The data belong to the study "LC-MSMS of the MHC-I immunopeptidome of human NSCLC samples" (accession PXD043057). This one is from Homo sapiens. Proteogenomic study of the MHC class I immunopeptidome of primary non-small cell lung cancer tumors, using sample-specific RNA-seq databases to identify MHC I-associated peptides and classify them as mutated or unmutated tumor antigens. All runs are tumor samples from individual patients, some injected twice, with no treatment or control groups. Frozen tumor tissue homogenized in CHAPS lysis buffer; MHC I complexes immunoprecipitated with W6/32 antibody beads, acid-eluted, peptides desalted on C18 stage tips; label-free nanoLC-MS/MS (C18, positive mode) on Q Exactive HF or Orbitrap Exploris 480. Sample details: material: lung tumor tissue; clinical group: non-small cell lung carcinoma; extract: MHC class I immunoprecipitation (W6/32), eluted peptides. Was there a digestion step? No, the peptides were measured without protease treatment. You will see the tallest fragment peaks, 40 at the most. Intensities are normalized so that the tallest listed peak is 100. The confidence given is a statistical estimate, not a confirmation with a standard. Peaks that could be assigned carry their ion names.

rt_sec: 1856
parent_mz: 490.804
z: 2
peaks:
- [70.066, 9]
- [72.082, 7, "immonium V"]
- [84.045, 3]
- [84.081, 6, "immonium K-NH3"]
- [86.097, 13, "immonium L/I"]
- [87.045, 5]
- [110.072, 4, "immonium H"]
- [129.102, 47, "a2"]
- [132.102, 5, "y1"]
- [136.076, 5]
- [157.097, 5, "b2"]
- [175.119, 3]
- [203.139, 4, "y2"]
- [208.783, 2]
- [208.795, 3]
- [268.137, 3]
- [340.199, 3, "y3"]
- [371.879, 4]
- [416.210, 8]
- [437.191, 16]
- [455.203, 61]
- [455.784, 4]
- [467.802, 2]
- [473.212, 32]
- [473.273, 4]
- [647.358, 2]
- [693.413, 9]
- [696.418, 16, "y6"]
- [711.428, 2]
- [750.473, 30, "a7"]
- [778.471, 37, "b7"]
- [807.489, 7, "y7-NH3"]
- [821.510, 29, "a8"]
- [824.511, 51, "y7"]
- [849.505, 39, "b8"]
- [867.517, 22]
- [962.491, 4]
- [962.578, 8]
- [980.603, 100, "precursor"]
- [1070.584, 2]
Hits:
- GVKSRIHAL (confident)
Mods: none; Theoretical neutral mass: 979.5927 Da; Matched intensity: 65%; Protein's organism: Homo sapiens; Measured neutral mass: 979.593 Da; Residues the ladder does not order: G1-V2, S4-I6